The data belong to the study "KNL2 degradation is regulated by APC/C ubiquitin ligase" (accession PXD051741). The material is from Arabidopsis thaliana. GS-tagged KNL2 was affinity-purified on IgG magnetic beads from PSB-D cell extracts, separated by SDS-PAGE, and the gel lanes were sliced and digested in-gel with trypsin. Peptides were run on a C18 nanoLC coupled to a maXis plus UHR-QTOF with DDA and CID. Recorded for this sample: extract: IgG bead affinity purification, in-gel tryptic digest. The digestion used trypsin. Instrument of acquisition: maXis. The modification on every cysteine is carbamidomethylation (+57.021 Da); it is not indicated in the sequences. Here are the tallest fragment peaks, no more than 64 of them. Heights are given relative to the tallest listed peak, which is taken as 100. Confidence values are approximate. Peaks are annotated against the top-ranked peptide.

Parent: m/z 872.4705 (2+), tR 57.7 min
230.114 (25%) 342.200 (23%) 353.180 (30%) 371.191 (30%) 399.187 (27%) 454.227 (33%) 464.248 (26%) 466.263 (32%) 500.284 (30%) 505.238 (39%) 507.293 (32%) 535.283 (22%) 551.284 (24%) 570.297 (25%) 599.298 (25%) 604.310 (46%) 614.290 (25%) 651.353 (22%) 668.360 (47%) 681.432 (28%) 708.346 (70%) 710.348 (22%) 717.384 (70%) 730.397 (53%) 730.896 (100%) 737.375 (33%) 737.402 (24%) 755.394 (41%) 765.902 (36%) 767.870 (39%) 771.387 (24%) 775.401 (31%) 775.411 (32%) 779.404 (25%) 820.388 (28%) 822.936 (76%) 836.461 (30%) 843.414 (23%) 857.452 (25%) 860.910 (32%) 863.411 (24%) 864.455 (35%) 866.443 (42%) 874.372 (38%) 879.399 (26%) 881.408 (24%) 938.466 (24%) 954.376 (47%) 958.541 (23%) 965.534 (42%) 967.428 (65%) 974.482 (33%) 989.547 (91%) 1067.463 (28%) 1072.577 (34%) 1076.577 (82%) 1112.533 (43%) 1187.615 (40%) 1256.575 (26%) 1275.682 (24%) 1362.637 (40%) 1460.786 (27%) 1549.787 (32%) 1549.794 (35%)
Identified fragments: y4 464.25 | y7 779.40 | y9 989.55 | y10 1076.58 | y14 1460.79 | y14++ 730.90 | y16++ 822.94 | b7 668.36 | b8 755.39 | b10 965.53 | y15-NH3++ 765.90 | b8-H2O 737.38
Call: VPSPSSLSPLPAFSMVK (confidence 75%); other (confidence 25%)